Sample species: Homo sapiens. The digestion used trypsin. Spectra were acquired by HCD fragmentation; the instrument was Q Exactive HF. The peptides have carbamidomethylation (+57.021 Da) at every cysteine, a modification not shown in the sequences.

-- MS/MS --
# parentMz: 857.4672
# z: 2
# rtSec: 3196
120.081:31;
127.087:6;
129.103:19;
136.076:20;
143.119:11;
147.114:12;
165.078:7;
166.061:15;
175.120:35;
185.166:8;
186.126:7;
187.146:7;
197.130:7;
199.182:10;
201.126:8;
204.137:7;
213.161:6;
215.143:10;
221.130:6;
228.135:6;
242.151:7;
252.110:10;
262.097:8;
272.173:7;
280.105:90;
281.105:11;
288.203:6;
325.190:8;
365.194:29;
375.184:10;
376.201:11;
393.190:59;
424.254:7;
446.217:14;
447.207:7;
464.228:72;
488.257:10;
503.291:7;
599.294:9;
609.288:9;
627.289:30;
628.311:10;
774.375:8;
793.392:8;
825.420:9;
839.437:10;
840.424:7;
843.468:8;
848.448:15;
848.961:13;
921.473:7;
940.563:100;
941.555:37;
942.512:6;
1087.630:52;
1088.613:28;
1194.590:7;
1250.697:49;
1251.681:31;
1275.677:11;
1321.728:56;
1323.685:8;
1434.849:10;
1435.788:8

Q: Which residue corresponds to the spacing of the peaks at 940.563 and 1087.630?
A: They sit 147.067 apart, and that matches phenylalanine (F) (residue mass 147.068).

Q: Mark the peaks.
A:
ion	m/z
y_9	940.563
b_2	280.105
b_4	464.228
b_3	393.190
y_12	1321.728
y_10	1087.630
y_11	1250.697
y_1	175.120
immonium F	120.081
b_5	627.289
a_3	365.194
immonium Y	136.076
p-H2O++	848.448
b_1	166.061
b_4-H2O	446.217
b_3-H2O	375.184
a_2	252.110
a_5	599.294
b_5-H2O	609.288
b_2-H2O	262.097
IV-CO internal	185.166
y_5	503.291
b_4-NH3	447.207
b_10-NH3	1194.590
QI internal	242.151
NI internal	228.135
IV internal	213.161

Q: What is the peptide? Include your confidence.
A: [+27.9949]-HNIAYFPQIVSVAAR (prob. 90%)

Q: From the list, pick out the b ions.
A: b1, b2, b3, b4 and b5.

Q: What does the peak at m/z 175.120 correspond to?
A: m/z 175.120 is y_1: the last residue (R), charge 1+.